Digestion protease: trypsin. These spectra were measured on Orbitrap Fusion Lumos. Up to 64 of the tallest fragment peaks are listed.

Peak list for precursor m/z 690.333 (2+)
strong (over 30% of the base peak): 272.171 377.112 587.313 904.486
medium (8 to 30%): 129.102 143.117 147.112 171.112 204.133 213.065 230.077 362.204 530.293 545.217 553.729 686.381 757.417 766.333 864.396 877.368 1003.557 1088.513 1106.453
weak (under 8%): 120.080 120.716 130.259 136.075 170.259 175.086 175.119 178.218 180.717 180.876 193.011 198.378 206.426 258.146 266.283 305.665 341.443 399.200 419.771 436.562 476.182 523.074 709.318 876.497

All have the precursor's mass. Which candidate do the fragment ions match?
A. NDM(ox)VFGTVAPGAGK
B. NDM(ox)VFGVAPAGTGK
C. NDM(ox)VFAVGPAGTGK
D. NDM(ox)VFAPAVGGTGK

(C)
The b and y ions that match come to 8 for A, 10 for B, 12 for C and 10 for D.

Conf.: 99%
What each peak is: imm(F) = 120.080, y1-H2O = 129.102, y1 = 147.112, y2 = 204.133, b2 = 230.077, y4 = 362.204, b3 = 377.112, b4 = 476.182, y6 = 530.293, y7 = 587.313, y8 = 686.381, y9 = 757.417, y10 = 904.486, y11 = 1003.557